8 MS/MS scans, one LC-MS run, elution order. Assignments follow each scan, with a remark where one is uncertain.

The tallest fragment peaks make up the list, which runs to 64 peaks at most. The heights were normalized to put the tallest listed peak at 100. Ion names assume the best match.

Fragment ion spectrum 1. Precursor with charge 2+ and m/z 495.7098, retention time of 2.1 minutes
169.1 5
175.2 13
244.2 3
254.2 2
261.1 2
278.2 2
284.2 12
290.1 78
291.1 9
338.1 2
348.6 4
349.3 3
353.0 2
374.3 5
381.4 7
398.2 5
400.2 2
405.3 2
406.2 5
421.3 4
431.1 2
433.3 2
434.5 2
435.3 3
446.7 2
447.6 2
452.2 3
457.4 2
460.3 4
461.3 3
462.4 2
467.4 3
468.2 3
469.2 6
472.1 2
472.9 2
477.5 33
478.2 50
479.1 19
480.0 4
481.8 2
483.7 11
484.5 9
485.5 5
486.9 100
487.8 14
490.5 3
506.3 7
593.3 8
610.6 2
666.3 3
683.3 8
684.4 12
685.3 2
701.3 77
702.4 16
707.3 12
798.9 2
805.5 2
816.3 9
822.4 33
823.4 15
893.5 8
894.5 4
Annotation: 169.1 [b2], 175.2 [y1], 284.2 [b3], 290.1 [y2], 398.2 [b4], 405.3 [y3], 467.4 [b5-H2O], 486.9 [prec-H2O²⁺], 506.3 [y4], 593.3 [y5], 683.3 [b7-H2O], 684.4 [b7-NH3], 685.3 [b7-NH3 iso1], 701.3 [b7], 702.4 [b7 iso1], 707.3 [y6], 816.3 [b8], 822.4 [y7], 823.4 [y7 iso1], 893.5 [y8], 894.5 [y8 iso1]
Best candidate: PADNSTDDR (confidence 99%)

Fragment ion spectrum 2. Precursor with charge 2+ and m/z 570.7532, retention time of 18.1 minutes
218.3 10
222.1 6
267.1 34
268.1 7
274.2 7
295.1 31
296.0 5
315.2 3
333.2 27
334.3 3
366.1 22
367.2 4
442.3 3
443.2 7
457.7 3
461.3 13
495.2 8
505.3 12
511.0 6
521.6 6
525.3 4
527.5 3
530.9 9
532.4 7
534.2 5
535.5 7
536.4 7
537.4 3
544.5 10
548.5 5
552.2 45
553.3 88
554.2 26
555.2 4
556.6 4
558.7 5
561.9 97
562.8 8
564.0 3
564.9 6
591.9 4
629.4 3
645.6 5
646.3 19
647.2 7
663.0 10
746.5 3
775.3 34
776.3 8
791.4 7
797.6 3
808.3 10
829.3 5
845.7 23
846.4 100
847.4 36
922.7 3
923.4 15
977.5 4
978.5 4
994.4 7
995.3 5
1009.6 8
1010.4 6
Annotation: 218.3 [y2], 267.1 [a2], 295.1 [b2], 315.2 [y3-H2O], 333.2 [y3], 366.1 [b3], 367.2 [b3 iso1], 443.2 [y4-H2O], 461.3 [y4], 495.2 [b4], 505.3 [y9²⁺], 532.4 [y5], 561.9 [prec-H2O²⁺], 646.3 [y6], 647.2 [y6 iso1], 775.3 [y7], 776.3 [y7 iso1], 791.4 [b7-NH3], 808.3 [b7], 846.4 [y8], 847.4 [y8 iso1], 923.4 [b8], 994.4 [b9], 995.3 [b9 iso1], 1009.6 [y9], 1010.4 [y9 iso1]
Best candidate: MYAENAQN[Deamidated]AK (confidence 98%)

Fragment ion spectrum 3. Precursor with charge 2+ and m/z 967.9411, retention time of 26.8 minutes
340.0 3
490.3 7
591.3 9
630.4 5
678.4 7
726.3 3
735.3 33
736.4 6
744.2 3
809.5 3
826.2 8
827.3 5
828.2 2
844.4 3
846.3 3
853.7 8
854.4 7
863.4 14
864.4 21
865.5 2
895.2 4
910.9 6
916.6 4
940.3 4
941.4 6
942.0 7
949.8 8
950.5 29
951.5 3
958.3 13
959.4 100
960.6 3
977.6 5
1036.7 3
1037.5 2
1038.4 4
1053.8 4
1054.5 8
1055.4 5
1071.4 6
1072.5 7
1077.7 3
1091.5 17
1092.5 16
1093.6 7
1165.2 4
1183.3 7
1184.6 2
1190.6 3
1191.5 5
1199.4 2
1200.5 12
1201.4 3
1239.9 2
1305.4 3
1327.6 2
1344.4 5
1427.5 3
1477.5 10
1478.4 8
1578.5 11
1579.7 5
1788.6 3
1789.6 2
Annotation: 340.0 [b3-NH3], 490.3 [y4], 591.3 [y5], 678.4 [y6], 726.3 [b7-H2O], 735.3 [y7], 736.4 [y7 iso1], 744.2 [b7], 826.2 [b8-NH3], 827.3 [b8-NH3 iso1], 846.3 [y8-H2O], 853.7 [y16²⁺], 864.4 [y8], 865.5 [y8 iso1], 910.9 [y17²⁺], 940.3 [b9-H2O], 941.4 [b9-NH3], 958.3 [b9], 959.4 [prec-H2O²⁺], 977.6 [y9], 1054.5 [b10-NH3], 1055.4 [b10-NH3 iso1], 1071.4 [b10], 1092.5 [y10], 1093.6 [y10 iso1], 1191.5 [y11], 1200.5 [b11], 1201.4 [b11 iso1], 1327.6 [b13-NH3], 1427.5 [b14-H2O], 1477.5 [y14], 1478.4 [y14 iso1], 1578.5 [y15], 1579.7 [y15 iso1]
Best candidate: NNQTGNDVDIQ[Deamidated]GSTSQQK (confidence 55%); or NNQTGN[Deamidated]DVDIQGSTSQQK (confidence 25%); or other (confidence 20%)
The site of the modification is ambiguous.

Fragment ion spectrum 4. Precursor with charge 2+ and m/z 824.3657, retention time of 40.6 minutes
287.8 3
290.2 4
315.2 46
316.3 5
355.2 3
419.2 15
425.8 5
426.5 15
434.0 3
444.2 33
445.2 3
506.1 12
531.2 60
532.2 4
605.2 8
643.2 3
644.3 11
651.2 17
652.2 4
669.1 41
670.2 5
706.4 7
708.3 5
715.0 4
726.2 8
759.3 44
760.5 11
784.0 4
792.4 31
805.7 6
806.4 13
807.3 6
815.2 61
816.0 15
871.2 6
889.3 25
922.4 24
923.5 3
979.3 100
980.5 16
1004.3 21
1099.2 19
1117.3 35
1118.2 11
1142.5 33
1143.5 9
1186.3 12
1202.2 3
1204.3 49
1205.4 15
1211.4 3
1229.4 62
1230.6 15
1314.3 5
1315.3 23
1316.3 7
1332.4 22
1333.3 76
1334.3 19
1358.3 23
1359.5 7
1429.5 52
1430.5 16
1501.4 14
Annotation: 290.2 [b3], 315.2 [y3], 419.2 [b4], 444.2 [y4], 445.2 [y4 iso1], 506.1 [b5], 531.2 [y5], 532.2 [y5 iso1], 644.3 [y6], 651.2 [b6-H2O], 652.2 [b6-H2O iso1], 669.1 [b6], 670.2 [b6 iso1], 706.4 [y13-H2O²⁺], 708.3 [b7-H2O], 726.2 [b7], 759.3 [y7], 815.2 [prec-H2O²⁺], 871.2 [b8-H2O], 889.3 [b8], 922.4 [y8], 923.5 [y8 iso1], 979.3 [y9], 980.5 [y9 iso1], 1004.3 [b9], 1099.2 [b10-H2O], 1117.3 [b10], 1118.2 [b10 iso1], 1142.5 [y10], 1143.5 [y10 iso1], 1186.3 [b11-H2O], 1204.3 [b11], 1205.4 [b11 iso1], 1211.4 [y11-H2O], 1229.4 [y11], 1315.3 [b12-H2O], 1333.3 [b12], 1334.3 [b12 iso1], 1358.3 [y12], 1429.5 [y13], 1501.4 [b14]
Best candidate: AM[Oxidation]AESYGYDISQ[Deamidated]PAK (confidence 98%)

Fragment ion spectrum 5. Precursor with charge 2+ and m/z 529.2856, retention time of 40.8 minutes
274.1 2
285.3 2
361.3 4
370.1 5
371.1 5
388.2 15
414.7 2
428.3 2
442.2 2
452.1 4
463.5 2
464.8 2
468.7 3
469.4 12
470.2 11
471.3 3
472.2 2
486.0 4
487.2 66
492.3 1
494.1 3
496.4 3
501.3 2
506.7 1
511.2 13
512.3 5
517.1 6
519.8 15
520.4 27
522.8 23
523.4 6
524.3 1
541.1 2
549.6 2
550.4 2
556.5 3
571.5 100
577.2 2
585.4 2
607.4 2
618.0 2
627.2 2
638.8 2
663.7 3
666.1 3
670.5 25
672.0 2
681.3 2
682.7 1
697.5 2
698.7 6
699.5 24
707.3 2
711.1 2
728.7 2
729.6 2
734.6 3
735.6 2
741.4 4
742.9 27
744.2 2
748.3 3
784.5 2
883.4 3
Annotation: 361.3 [y3], 371.1 [b4-NH3], 388.2 [b4], 428.3 [y8²⁺], 469.4 [b5-H2O], 487.2 [b5], 520.4 [prec-H2O²⁺], 571.5 [y5], 670.5 [y6], 697.5 [b7], 741.4 [y7], 883.4 [b9]
Best candidate: N[Deamidated]SNAVPISVR (confidence 80%); or NSN[Deamidated]AVPISVR (confidence 15%)
The site of the modification is ambiguous.

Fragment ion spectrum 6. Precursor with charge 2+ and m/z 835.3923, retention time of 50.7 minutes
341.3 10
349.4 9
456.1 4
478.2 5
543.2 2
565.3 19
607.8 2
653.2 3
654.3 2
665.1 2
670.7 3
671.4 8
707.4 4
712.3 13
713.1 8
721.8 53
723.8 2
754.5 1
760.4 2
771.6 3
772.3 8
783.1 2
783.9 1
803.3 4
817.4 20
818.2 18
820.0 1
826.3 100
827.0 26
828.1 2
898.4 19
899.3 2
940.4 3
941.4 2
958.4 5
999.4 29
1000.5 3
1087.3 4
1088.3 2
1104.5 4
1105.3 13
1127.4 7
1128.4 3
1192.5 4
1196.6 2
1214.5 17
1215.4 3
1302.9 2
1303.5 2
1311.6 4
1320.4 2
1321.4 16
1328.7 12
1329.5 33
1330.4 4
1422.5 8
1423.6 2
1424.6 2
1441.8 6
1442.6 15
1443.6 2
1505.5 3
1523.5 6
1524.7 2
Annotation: 341.3 [b3], 349.4 [y3], 456.1 [b4], 478.2 [y4], 565.3 [y5], 653.2 [b6-H2O], 671.4 [b6], 712.3 [y6], 721.8 [y12²⁺], 772.3 [b7], 826.3 [prec-H2O²⁺], 898.4 [y7], 899.3 [y7 iso1], 940.4 [b8-H2O], 958.4 [b8], 999.4 [y8], 1000.5 [y8 iso1], 1087.3 [b9-H2O], 1105.3 [b9], 1127.4 [y9], 1128.4 [y9 iso1], 1192.5 [b10], 1214.5 [y10], 1215.4 [y10 iso1], 1303.5 [b11-H2O], 1311.6 [y11-H2O], 1321.4 [b11], 1329.5 [y11], 1330.4 [y11 iso1], 1422.5 [b12], 1423.6 [b12 iso1], 1442.6 [y12], 1443.6 [y12 iso1], 1505.5 [b13-H2O], 1523.5 [b13]
Best candidate: NIIN[Deamidated]SQTWM[Oxidation]SETTK (confidence 95%)

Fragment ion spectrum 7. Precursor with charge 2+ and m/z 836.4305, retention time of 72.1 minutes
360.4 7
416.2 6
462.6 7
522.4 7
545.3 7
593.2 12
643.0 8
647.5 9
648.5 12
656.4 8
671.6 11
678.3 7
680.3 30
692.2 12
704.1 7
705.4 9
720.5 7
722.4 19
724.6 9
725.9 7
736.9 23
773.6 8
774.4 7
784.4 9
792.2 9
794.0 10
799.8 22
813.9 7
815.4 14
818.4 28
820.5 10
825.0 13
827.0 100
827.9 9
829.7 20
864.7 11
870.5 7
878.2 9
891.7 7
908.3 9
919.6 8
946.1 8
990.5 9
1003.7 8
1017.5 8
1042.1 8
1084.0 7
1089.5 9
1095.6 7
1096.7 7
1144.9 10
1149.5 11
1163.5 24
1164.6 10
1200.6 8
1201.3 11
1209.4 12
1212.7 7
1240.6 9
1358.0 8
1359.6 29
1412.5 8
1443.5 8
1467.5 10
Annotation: 416.2 [y4], 545.3 [y5], 680.3 [y12²⁺], 692.2 [y6], 736.9 [y13²⁺], 827.0 [prec-H2O²⁺], 878.2 [y7], 1163.5 [y10], 1164.6 [y10 iso1], 1359.6 [y12]
Best candidate: QALPVN[Deamidated]GIWFEGPSR (confidence 95%)

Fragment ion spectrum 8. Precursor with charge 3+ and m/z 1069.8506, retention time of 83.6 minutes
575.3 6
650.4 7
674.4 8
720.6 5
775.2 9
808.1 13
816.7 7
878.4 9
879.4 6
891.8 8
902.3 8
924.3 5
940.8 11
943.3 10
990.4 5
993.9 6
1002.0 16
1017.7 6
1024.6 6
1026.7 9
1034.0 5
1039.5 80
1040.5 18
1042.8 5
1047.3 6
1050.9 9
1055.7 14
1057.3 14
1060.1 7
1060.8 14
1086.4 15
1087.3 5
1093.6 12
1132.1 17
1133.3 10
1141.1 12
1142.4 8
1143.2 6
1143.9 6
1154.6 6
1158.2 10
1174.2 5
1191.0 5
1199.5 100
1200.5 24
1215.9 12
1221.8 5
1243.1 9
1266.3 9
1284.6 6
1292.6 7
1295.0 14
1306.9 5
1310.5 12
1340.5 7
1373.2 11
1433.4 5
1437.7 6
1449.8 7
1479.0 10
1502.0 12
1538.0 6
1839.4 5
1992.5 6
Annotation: 674.4 [b7], 775.2 [b8], 808.1 [y7], 943.3 [b10], 1039.5 [b29³⁺], 1050.9 [b20²⁺], 1086.4 [b21²⁺], 1143.2 [b22²⁺], 1199.5 [b23²⁺], 1243.1 [b24²⁺], 1373.2 [b26²⁺], 1437.7 [b27²⁺], 1502.0 [b28²⁺]
Best candidate: IAGVDMSTPAPIEEALDQFDALISEMEELA via the M+2 peak (confidence 60%); or other (confidence 40%)

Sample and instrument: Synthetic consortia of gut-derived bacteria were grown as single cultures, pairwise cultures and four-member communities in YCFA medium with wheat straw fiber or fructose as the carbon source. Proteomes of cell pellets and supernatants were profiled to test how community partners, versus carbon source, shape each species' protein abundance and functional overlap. Sample conditions: medium: YCFA medium. Digestion: trypsin. The peptide ions were fragmented by CID. Fragment m/z values are accurate only to about 0.5.